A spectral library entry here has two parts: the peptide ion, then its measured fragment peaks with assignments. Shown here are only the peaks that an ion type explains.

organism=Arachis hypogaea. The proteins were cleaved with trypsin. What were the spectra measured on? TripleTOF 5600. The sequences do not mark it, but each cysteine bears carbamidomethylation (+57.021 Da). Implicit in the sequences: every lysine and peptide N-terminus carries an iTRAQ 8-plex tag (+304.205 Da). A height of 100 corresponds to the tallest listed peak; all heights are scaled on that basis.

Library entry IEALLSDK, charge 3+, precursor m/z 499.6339
{305.212, 20} [tag ion];
{390.297, 10} [a1];
{418.294, 51} [b1];
{451.319, 27} [y1];
{519.336, 9} [a2];
{547.336, 97} [b2];
{566.346, 17} [y2];
{590.381, 13} [a3];
{618.372, 100} [b3];
{635.359, 2} [y3-H2O];
{653.375, 35} [y3];
{703.467, 7} [a4];
{731.459, 37} [b4]
ID confidence: 99%

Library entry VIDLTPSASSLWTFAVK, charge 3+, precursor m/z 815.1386
{159.093, 46} [immonium W];
{305.212, 35} [tag ion];
{376.280, 14} [a1];
{404.275, 100} [b1];
{451.313, 77} [y1];
{517.370, 15} [b2];
{550.390, 24} [y2];
{621.417, 18} [y3];
{632.401, 28} [b3];
{745.472, 28} [b4];
{768.484, 16} [y4];
{828.498, 20} [b5-H2O];
{846.503, 53} [b5];
{869.531, 24} [y5];
{1055.594, 11} [y6];
{1101.644, 10} [b8];
{1257.698, 15} [b10-H2O]
ID confidence: 99%